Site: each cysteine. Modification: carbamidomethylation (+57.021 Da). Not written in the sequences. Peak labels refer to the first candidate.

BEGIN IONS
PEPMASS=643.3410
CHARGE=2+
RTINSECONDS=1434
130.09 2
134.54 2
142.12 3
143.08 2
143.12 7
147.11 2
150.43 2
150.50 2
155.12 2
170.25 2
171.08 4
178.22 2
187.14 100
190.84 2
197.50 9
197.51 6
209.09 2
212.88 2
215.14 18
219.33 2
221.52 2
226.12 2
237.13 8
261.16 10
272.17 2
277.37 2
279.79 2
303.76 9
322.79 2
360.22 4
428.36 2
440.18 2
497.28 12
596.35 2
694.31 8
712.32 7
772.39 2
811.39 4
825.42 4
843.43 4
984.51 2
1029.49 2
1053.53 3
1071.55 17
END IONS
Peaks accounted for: 147.11 -> y1, 261.16 -> y2, 360.22 -> y3, 497.28 -> y4, 596.35 -> y5, 984.51 -> y9, 1071.55 -> y10, 215.14 -> b2, 130.09 -> y1-17, 1053.53 -> y10-18, 187.14 -> a2, 237.13 -> int. VH
Ranked matches:
1. TLSGTTEVHVNK	very strong
Mods: none
Error: +0.1 ppm
Backbone bonds with an ion: 7 of 11
Protein's organism: Equus caballus

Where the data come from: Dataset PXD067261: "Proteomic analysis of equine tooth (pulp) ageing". Sample species: Equus caballus. Experimental condition: material: dental pulp of cheek tooth; extract: guanidine hydrochloride extract. The digesting enzyme was trypsin. Spectra were acquired on Q Exactive HF.